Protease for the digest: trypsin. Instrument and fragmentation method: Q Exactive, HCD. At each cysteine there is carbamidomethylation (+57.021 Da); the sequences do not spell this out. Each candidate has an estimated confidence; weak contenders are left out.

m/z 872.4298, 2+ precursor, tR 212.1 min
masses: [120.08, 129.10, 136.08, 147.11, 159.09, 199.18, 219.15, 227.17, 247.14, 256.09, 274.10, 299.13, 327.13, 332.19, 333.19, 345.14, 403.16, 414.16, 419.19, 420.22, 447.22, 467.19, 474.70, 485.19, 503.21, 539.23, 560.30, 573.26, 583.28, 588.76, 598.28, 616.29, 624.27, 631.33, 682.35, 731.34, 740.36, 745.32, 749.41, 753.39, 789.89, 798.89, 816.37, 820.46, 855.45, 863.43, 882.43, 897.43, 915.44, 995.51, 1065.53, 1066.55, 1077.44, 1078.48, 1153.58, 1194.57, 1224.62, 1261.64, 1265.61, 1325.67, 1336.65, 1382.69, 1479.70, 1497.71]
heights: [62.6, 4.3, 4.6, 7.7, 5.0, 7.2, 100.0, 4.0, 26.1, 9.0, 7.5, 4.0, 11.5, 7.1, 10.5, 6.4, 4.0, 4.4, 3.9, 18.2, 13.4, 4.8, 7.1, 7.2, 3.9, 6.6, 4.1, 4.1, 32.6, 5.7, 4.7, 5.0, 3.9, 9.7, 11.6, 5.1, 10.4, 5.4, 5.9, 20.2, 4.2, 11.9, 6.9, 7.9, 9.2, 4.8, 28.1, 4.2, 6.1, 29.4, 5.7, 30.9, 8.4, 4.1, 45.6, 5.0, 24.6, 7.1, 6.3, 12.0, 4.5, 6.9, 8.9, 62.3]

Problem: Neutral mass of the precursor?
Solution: With 1.00728 as the proton mass, (m/z − 1.00728) × 2 = 1742.845 Da.

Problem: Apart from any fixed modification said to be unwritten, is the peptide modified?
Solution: The answer is yes: deamidation on N3.

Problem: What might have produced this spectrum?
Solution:
1) FVN(+0.98)GTASALEAVYSWK (99%)

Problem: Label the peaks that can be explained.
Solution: a2 at 219.15 | immonium F at 120.08 | y14 at 1497.71 | y10 at 1153.58 | y4 at 583.28 | y9 at 1066.55 | y8 at 995.51 | y7 at 882.43 | b2 at 247.14 | y11 at 1224.62 | y6 at 753.39 | y3 at 420.22 | y12 at 1325.67 | y15²⁺ at 798.89 | y5 at 682.35 | y2 at 333.19 | y14-H2O²⁺ at 740.36 | internal N(+0.98)GT-H2O at 256.09 | y14-H2O at 1479.70 | y1 at 147.11 | internal N(+0.98)GT at 274.10 | y13 at 1382.69 | b3-NH3 at 345.14 | immonium W at 159.09 | precursor-H2O²⁺ at 863.43 | immonium Y at 136.08 | y1-H2O at 129.10 | y15-H2O²⁺ at 789.89 | b6-H2O at 573.26 | b4 at 419.19 | b5-NH3 at 503.21

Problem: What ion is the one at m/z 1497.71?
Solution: The peak at m/z 1497.71 is the ion y14, which here means the last 14 residues (NGTASALEAVYSWK), charge 1+.